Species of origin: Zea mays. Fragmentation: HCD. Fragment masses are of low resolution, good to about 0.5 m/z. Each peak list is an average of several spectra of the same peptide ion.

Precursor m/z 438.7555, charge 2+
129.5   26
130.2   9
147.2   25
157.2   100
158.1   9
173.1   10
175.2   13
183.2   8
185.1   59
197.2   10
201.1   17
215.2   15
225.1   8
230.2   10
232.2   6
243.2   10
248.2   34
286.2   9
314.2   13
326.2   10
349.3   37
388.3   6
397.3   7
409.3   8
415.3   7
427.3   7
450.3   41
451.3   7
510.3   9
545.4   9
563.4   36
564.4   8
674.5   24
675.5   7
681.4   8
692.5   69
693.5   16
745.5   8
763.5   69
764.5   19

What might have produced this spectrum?
1. LAELTTTK (0.99)

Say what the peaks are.
130.2 = y1-NH3 | 147.2 = y1 | 157.2 = a2 | 185.1 = b2 | 230.2 = y2-H2O | 248.2 = y2 | 286.2 = a3 | 314.2 = b3 | 349.3 = y3 | 409.3 = b4-H2O | 427.3 = b4 | 450.3 = y4 | 451.3 = y4 isotope | 510.3 = b5-H2O | 545.4 = y5-H2O | 563.4 = y5 | 564.4 = y5 isotope | 674.5 = y6-H2O | 692.5 = y6 | 693.5 = y6 isotope | 745.5 = y7-H2O | 763.5 = y7 | 764.5 = y7 isotope

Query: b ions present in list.
b2, b3 and b4.